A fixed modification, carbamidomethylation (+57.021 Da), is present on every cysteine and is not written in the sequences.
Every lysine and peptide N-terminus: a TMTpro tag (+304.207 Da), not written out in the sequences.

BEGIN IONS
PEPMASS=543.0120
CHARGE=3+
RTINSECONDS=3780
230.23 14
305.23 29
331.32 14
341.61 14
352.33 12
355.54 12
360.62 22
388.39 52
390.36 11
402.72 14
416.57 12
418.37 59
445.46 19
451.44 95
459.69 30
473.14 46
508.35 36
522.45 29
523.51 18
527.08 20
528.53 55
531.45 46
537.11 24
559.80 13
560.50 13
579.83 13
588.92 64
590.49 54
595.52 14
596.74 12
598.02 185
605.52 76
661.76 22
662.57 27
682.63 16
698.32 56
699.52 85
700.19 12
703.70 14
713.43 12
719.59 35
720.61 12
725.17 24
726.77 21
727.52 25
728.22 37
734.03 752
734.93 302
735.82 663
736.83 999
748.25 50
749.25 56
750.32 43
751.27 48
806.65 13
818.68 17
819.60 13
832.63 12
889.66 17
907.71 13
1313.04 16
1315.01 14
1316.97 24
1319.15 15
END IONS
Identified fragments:
* 451.44 = y1
* 605.52 = y8++
* 588.92 = b8++
* 418.37 = b1
* 590.49 = y2-NH3
* 531.45 = b2
* 719.59 = b4
* 662.57 = b3
* 537.11 = p-H2O+++
Suggested sequence: ILMGSTLRK [fairly confident]
Monoisotopic mass: 1626.0148 Da | Mass error: -0.4 ppm | Bond coverage: 5 of 8 | Observed mass: 1626.014 Da

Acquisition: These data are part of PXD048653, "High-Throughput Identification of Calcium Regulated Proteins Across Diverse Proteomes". The sample was obtained from Homo sapiens. Proteome integral solubility alteration (PISA) thermal stability assays were used to find proteins whose thermostability changes with calcium, across human cell lysate, yeast lysate and mouse mitochondria. In these runs, HEK293T lysates treated with EGTA, calcium, magnesium or calcium plus magnesium were heated over a 42-62 °C gradient, and the soluble fractions were TMTpro-multiplexed and fractionated. Experimental condition: strain: HEK293T; material: cell lysate, soluble fraction after heating; treatment: thermal gradient 42-62 °C (PISA). Protein cleavage by trypsin. The instrument was Orbitrap Eclipse, and the fragmentation method was CID. The fragment scans are low resolution (about ±0.5 m/z).